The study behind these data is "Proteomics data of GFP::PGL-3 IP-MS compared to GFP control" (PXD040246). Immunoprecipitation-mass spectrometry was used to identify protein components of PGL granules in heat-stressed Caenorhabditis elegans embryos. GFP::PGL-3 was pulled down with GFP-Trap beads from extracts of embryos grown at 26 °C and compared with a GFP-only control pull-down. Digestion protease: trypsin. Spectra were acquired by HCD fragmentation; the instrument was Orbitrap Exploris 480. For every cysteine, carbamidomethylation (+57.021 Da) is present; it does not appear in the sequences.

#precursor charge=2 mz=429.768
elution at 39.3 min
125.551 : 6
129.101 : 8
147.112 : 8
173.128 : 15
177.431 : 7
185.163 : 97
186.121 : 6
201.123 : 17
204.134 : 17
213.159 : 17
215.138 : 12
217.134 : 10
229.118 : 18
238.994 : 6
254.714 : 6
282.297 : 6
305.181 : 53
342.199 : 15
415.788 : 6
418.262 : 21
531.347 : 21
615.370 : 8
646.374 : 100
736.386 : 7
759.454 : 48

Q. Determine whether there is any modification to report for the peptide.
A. None.

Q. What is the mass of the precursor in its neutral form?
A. Subtract 1.00728 from the m/z and multiply the result by 2: 857.521 Da.

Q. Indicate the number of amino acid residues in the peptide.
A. Residues: 8.

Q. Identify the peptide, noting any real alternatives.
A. VLDILTGK [0.99]

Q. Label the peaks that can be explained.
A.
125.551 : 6 unknown
129.101 : 8 y(1)-H2O
147.112 : 8 y(1)
173.128 : 15 unknown
177.431 : 7 unknown
185.163 : 97 a(2)
186.121 : 6 y(2)-H2O
201.123 : 17 y(4)-NH3 2+
204.134 : 17 y(2)
213.159 : 17 b(2)
215.138 : 12 int LT
217.134 : 10 unknown
229.118 : 18 int LD
238.994 : 6 unknown
254.714 : 6 unknown
282.297 : 6 unknown
305.181 : 53 y(3)
342.199 : 15 int LDI
415.788 : 6 unknown
418.262 : 21 y(4)
531.347 : 21 y(5)
615.370 : 8 unknown
646.374 : 100 y(6)
736.386 : 7 unknown
759.454 : 48 y(7)

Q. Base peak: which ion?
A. m/z 646.374 is identified as y(6), representing the last 6 residues (DILTGK), charge 1+.

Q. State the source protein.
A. 4-coumarate--CoA ligase 1-like (acs-12, Q9XV68), residues 358 to 365.

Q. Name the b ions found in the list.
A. b2.